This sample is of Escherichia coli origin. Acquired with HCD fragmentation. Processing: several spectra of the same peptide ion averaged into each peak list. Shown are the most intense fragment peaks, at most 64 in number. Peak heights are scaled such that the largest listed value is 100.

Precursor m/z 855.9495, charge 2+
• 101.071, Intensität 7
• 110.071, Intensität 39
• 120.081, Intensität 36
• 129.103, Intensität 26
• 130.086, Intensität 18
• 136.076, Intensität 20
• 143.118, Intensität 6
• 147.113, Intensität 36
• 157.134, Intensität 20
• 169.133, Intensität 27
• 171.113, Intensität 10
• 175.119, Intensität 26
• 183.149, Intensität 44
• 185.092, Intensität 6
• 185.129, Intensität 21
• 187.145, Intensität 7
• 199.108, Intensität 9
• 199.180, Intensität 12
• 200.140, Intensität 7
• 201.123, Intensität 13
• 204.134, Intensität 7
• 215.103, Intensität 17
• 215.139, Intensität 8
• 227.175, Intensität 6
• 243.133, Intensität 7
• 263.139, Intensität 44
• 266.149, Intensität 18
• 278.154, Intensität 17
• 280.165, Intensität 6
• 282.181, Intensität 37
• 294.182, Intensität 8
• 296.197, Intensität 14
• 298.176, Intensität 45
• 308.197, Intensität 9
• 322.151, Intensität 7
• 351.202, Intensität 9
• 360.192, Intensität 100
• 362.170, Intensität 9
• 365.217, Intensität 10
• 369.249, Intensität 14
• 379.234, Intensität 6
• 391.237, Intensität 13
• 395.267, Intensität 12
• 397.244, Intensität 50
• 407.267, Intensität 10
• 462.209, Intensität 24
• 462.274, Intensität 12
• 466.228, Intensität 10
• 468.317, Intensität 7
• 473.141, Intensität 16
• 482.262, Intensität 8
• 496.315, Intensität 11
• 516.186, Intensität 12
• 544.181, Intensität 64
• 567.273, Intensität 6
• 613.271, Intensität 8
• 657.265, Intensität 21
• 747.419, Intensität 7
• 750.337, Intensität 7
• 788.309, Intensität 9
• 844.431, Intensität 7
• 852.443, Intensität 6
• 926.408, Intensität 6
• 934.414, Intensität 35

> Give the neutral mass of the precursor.
The calculation (m/z − 1.00728) × 2 returns 1709.884 Da.

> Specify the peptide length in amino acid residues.
Length: 16 residues.

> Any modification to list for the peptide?
Yes: trioxidation on C12.

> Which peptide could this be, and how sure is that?
ALPLPVSVPSHC[+47.9847]ALMK - 99%

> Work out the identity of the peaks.
y1 = 147.11, y2 = 278.15, y3 = 391.24, y4 = 462.27, y5 = 613.27, y8 = 934.41, b2 = 185.13, b3 = 282.18, b4 = 395.27, y1-H2O = 129.10, y1-NH3 = 130.09, a2 = 157.13, int PLP = 308.20, int PSH = 322.15, int LPVS = 397.24, int PLPV = 407.27, int PSHC[+47.9847] = 473.14, int PSHC[+47.9847]A = 544.18, int PSHC[+47.9847]AL = 657.27, imm(H) = 110.07

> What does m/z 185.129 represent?
mz=185.129; ion=b2; description=the first 2 residues (AL), charge 1+

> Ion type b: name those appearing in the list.
b2, b3 and b4.